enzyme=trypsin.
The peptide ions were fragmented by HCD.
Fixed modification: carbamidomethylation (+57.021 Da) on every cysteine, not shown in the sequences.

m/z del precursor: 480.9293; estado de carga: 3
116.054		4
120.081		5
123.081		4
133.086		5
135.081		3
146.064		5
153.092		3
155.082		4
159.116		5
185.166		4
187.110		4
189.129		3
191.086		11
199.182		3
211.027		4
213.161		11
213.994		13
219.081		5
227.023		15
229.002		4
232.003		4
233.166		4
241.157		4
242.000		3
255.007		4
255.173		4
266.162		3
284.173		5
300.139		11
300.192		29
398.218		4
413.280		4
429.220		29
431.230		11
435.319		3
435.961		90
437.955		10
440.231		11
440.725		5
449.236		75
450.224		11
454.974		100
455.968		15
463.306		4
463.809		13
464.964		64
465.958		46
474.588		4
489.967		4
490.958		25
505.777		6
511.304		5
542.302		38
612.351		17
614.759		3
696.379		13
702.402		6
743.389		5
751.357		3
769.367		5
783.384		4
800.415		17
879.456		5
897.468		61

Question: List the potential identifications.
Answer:
#1 MSVIIPGMTLNHK	near certain

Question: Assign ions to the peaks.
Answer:
a2 191.086
b2 219.081
y2-H2O 266.162
y2 284.173
b3-H2O 300.139
SVI internal 300.192
y3 398.218
SVII internal 413.280
b4 431.230
y8-H2O^2 440.231
y8-NH3^2 440.725
y8^2 449.236
y9^2 505.777
y4 511.304
y5 612.351
y6 743.389
y7-NH3 783.384
y7 800.415
y8-H2O 879.456
y8 897.468

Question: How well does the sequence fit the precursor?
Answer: Against the calculated m/z of 480.9282, the error is +2.2 ppm.

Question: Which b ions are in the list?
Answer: b2 and b4.

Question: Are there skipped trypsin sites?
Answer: Zero missed sites.

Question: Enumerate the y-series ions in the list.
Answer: y2, y3, y4, y5, y6, y7, y8 and y9.